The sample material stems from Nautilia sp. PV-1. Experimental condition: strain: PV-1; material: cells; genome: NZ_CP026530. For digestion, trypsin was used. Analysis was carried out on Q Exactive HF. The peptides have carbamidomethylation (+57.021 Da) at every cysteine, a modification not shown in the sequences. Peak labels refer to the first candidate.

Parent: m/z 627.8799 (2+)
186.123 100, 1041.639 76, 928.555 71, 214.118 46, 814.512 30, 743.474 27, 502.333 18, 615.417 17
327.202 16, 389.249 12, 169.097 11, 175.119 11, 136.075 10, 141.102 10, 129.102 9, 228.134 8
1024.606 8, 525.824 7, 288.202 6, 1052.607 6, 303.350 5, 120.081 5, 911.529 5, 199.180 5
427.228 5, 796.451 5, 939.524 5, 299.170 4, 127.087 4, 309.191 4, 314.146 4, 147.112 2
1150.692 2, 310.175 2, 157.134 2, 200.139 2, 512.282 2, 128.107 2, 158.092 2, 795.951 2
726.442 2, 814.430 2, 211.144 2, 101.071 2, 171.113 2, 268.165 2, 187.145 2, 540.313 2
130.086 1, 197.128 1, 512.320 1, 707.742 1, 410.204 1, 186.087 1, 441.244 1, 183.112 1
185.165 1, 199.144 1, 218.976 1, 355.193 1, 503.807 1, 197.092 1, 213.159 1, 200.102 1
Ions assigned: -
Assignment: no confident match
Neutral mass: 1253.745 Da